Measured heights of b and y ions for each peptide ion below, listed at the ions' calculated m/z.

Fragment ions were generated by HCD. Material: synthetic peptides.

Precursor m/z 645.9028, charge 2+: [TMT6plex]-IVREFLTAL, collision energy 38
132.102: I = 40 "y1"
203.139: I = 54 "y2"
304.187: I = 12 "y3"
343.254: I = 28 "b1"
364.237: I = 37 "b4(2+)"
417.271: I = 1 "y4"
437.771: I = 40 "b5(2+)"
442.323: I = 18 "b2"
494.313: I = 45 "b6(2+)"
544.837: I = 100 "b7(2+)"
580.355: I = 80 "b8(2+)"
598.424: I = 3 "b3"
727.466: I = 2 "b4"
849.483: I = 4 "y7"
874.535: I = 7 "b5"
948.551: I = 17 "y8"
987.619: I = 9 "b6"
1088.667: I = 10 "b7"
1159.704: I = 4 "b8"

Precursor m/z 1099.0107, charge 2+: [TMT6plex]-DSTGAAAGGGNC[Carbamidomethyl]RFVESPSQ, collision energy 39
147.076: I = 22 "y1"
234.108: I = 28 "y2"
331.161: I = 39 "y3"
345.197: I = 100 "b1"
418.193: I = 13 "y4"
432.229: I = 37 "b2"
533.277: I = 26 "b3"
590.298: I = 46 "b4"
661.335: I = 69 "b5"
702.828: I = 10 "b13(2+)"
732.373: I = 53 "b6"
776.362: I = 5 "b14(2+)"
803.410: I = 32 "b7"
825.896: I = 5 "b15(2+)"
860.431: I = 15 "b8"
890.418: I = 11 "b16(2+)"
917.453: I = 11 "b9"
933.934: I = 3 "b17(2+)"
949.474: I = 4 "y8"
974.474: I = 8 "b10"
1025.976: I = 3 "b19(2+)"
1088.517: I = 7 "b11"
1109.504: I = 4 "y9"
1248.548: I = 3 "b12"
1280.569: I = 3 "y11"
1337.590: I = 4 "y12"
1394.612: I = 6 "y13"
1465.649: I = 6 "y14"
1536.686: I = 5 "y15"
1664.745: I = 4 "y17"
1852.824: I = 5 "y19"

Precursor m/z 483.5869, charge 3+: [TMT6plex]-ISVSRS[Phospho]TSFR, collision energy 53
175.119: I = 100 "y1"
322.187: I = 13 "y2"
343.254: I = 75 "b1"
386.748: I = 8 "b5(2+)"
409.219: I = 19 "y3"
430.286: I = 95 "b2"
510.267: I = 11 "y4"
529.355: I = 17 "b3"
616.387: I = 8 "b4"

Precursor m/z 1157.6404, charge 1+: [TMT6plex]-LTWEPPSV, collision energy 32
205.118: I = 2 "y2"
302.171: I = 11 "y3"
343.254: I = 17 "b1"
399.224: I = 53 "y4"
444.302: I = 29 "b2"
630.381: I = 29 "b3"
759.424: I = 100 "b4"
856.477: I = 9 "b5"
1040.561: I = 4 "b7"

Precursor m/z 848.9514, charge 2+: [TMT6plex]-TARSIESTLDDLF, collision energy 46
166.086: I = 66 "y1"
279.170: I = 20 "y2"
331.218: I = 77 "b1"
402.255: I = 64 "b2"
444.261: I = 82 "b6(2+)"
487.777: I = 36 "b7(2+)"
538.301: I = 73 "b8(2+)"
558.356: I = 34 "b3"
594.843: I = 14 "b9(2+)"
645.388: I = 16 "b4"
652.356: I = 100 "b10(2+)"
709.870: I = 55 "b11(2+)"
758.472: I = 18 "b5"
887.515: I = 30 "b6"
974.547: I = 14 "b7"
1075.594: I = 20 "b8"
1303.706: I = 11 "b10"
1418.732: I = 7 "b11"